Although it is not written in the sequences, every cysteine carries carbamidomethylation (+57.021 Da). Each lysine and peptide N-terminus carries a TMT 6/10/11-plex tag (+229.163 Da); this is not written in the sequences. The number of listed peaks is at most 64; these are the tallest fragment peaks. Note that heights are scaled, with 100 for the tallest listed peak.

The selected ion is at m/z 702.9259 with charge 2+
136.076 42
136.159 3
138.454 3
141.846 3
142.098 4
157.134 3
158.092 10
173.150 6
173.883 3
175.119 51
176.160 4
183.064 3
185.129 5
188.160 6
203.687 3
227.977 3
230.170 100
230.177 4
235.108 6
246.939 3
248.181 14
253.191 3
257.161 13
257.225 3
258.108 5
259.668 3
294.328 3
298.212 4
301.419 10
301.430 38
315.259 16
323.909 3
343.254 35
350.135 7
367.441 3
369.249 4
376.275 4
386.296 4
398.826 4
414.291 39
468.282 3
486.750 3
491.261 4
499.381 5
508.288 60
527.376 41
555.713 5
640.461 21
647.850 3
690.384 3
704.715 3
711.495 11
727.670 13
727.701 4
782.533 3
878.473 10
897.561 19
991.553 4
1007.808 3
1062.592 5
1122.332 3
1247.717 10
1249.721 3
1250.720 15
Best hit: LALIAADYAVR, firm
Modified residues: only the fixed ones
Elemental formula: C62[13C]4H110N15[15N]O17
Explained intensity: 72%
Cleavages seen: 8 of 10
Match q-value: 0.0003
Residues the ladder does not order: Y8-V10
Annotation: 175.119 = y1; 508.288 = y4; 878.473 = y8; 991.553 = y9; 1062.592 = y10; 343.254 = b1; 414.291 = b2; 527.376 = b3; 640.461 = b4; 711.495 = b5; 782.533 = b6; 897.561 = b7; 158.092 = y1-NH3; 257.161 = y2-NH3; 491.261 = y4-NH3; 315.259 = a1; 386.296 = a2; 499.381 = a3; 157.134 = internal AL-CO; 185.129 = internal AL; 235.108 = internal YA; 258.108 = internal AAD; 298.212 = internal ALI; 350.135 = internal ADY; 369.249 = internal ALIA; 136.076 = imm(Y); 230.170 = cleaved tag

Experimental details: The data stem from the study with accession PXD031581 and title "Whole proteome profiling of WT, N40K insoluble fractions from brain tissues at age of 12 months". Species: Mus musculus. Sample conditions: run type: fraction series; material: hippocampus; time: 12 months of age; extract: RIPA-insoluble fraction (8 M urea, 2% SDS); tmt mix: wild type and N40K transgenic; fraction: 34. Digestion: trypsin. Instrument: Q Exactive HF, HCD.